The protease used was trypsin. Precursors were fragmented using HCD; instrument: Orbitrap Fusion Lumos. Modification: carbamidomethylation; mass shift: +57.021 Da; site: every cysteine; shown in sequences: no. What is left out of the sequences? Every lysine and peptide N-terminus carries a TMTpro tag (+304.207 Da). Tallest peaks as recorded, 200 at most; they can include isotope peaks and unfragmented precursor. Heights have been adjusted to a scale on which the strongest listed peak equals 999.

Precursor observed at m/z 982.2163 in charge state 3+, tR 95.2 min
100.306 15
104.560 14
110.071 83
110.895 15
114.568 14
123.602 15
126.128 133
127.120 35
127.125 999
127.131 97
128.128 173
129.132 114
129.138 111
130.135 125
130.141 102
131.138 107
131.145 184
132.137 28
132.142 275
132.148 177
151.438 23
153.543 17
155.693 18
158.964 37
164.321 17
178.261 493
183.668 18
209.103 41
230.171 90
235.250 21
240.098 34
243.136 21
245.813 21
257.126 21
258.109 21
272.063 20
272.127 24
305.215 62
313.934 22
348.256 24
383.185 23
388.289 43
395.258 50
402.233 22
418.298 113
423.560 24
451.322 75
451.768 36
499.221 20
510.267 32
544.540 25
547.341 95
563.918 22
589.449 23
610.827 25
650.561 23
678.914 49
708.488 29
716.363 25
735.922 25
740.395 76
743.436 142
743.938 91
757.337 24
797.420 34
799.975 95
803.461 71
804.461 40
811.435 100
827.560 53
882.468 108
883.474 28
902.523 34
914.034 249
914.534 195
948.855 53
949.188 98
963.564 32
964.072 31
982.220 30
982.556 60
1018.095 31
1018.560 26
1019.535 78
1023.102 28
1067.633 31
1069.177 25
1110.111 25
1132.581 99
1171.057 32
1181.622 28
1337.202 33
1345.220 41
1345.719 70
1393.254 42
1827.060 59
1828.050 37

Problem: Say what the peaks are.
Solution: y1 +K (451.32); y3 +CE (740.40); y4 +A (811.44); y5 +A (882.47); y6 +H (1019.54); y6²⁺ (510.27); b1 +L (418.30); b9²⁺ (678.91); b10²⁺ +E (743.44); b11²⁺ +L (799.98); b13 +LD (1827.06); b13²⁺ (914.03); b14²⁺ +V (963.56); b15-H2O²⁺ (1023.10); prec³⁺ (982.22); immonium H (110.07); cleaved tag (305.22); tag reporter (126.13); tag reporter (127.12); tag reporter (127.13); tag reporter (127.13); tag reporter (128.13); tag reporter (129.13); tag reporter (129.14); tag reporter (130.14); tag reporter (130.14); tag reporter (131.14); tag reporter (131.15); tag reporter (132.14); tag reporter (132.14); tag reporter (132.15); b10²⁺ iso1 (743.94); y5 iso1 (883.47); b13²⁺ iso1 (914.53); b14²⁺ iso1 (964.07); prec³⁺ iso1 (982.56); b13 iso1 (1828.05)

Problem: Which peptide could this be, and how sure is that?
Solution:
- LRLPTETLQELLDVHAACEK (prob. 90%)

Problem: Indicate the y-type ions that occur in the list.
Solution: y1, y3, y4, y5 and y6.

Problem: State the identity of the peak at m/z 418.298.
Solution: m/z 418.298 represents b1, namely the first residue (L), charge 1+.

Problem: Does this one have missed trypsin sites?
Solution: 1, namely after R2.

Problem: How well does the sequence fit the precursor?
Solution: -2.6 ppm, based on a calculated m/z of 982.2189.